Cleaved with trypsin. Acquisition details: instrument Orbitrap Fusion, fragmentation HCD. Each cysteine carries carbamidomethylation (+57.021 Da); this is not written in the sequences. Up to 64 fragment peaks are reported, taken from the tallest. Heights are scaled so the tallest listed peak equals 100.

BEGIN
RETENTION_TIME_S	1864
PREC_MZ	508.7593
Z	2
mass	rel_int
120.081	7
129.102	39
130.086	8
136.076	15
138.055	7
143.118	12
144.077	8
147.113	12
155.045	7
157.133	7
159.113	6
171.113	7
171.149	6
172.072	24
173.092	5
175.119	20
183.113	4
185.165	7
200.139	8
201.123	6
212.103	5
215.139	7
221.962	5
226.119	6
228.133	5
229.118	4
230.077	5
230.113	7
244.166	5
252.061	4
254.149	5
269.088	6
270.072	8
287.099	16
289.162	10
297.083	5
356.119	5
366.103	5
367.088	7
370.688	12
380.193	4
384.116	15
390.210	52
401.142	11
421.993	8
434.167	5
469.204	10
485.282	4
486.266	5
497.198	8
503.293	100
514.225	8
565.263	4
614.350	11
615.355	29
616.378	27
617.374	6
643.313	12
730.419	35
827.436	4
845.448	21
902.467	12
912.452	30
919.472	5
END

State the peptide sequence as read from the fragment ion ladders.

Precursor m/z 508.7593, charge 2+, neutral mass 1015.504 Da.

The y series is read from the C-terminus and starts from water plus a proton (19.018):
y1 175.119: +156.101 = R
y2 289.162: +114.043 = N
y3 390.210: +101.048 = T
y4 503.293: +113.083 = L/I
y5 616.378: +113.085 = L/I
y6 730.419: +114.041 = N
y7 845.448: +115.029 = D
y8 902.467: +57.019 = G
Mass difference, last y ion to MH+: 114.04 = N

b-ion ladder, read starting at the N-terminus, from a single proton (1.007):
b2 172.072: +171.065 = possibly G + N
b3 287.099: +115.027 = D
b4 401.142: +114.043 = N
b5 514.225: +113.083 = L/I

The peptide comes out as NGDNILTNR, calculated mass 1015.505 Da. Caveat: nothing in these steps tells L from I.

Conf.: 99%
What each peak is: 503.293 y4, 390.210 y3, 730.419 y6, 616.378 y5, 172.072 b2, 845.448 y7, 175.119 y1, 287.099 b3, 384.116 b4-NH3, 902.467 y8, 401.142 b4, 289.162 y2, 270.072 b3-NH3, 144.077 a2, 514.225 b5, 200.139 int(NI-CO), 497.198 b5-NH3, 155.045 b2-NH3, 215.139 int(LT), 269.088 b3-H2O, 228.133 int(NI), 486.266 y4-NH3, 230.077 int(DN), 827.436 y7-H2O, 485.282 y4-H2O